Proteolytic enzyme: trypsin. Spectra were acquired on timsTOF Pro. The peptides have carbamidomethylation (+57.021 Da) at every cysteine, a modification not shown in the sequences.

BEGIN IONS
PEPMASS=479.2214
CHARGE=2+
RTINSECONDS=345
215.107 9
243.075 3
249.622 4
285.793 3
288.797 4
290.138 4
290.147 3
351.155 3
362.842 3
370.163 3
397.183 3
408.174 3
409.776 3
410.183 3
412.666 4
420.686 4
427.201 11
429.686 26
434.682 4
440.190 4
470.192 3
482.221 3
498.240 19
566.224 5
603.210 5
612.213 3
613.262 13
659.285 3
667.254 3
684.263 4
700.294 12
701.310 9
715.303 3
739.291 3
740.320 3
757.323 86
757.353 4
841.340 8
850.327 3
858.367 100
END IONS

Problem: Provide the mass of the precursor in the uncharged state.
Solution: Multiplying (m/z − 1.00728) by 2 gives a neutral mass of 956.428 Da.

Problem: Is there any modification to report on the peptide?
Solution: No, none to report.

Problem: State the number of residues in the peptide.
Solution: Length: 9 residues.

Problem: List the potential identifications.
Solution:
1. VTGSDAHDR - very strong

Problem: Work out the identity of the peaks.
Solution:
249.622  y4^2
290.147  y2
370.163  y7-18^2
410.183  y3-17
420.686  y8-18^2
427.201  y3
429.686  y8^2
498.240  y4
613.262  y5
700.294  y6
757.323  y7
841.340  y8-17
858.367  y8

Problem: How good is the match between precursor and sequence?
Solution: That is an error of -3.1 ppm, since the calculated m/z is 479.2229.

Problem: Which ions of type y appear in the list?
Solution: y2, y3, y4, y5, y6, y7 and y8.